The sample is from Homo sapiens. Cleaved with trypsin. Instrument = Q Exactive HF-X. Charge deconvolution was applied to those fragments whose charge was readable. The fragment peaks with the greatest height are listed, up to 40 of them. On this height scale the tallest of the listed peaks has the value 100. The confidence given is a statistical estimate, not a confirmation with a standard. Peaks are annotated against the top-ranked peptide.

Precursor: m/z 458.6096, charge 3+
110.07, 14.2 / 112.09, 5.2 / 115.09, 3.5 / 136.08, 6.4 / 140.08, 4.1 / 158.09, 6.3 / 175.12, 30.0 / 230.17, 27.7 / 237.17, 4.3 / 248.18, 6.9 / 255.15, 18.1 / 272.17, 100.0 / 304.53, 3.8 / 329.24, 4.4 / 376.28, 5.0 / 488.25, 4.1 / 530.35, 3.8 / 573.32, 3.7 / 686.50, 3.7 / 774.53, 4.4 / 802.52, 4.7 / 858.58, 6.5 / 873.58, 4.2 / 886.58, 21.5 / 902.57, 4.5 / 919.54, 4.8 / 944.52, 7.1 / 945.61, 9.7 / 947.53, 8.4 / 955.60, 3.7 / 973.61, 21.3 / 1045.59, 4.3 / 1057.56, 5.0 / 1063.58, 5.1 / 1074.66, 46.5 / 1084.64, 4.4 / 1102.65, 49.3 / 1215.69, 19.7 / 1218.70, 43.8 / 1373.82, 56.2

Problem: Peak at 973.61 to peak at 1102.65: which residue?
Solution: The difference is 129.04, which corresponds to glutamate (E), residue mass 129.04.

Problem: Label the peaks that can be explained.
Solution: Imm-R-NH3 at 112.09 | y1-NH3 at 158.09 | y1 at 175.12 | whole tag at 230.17 | y2-NH3 at 255.15 | y2 at 272.17 | b1 at 329.24 | y4 at 488.25 | b2 at 686.50 | a4 at 858.58 | b4 at 886.58 | a5 at 945.61 | b5-H2O at 955.60 | b5 at 973.61 | y7 at 1045.59 | a6 at 1074.66 | b6-H2O at 1084.64 | b6 at 1102.65 | prec at 1373.82

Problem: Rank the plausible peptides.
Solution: (+229.16)-VK(+229.16)AESEPR
Match probability: 0.99

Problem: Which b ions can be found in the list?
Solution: b1, b2, b4, b5 and b6.

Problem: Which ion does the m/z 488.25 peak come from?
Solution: m/z 488.25 is assigned as y4, that is, the last 4 residues (SEPR), charge 1+.

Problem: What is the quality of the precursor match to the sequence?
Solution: Calculated m/z: 458.6099; error: -0.8 ppm.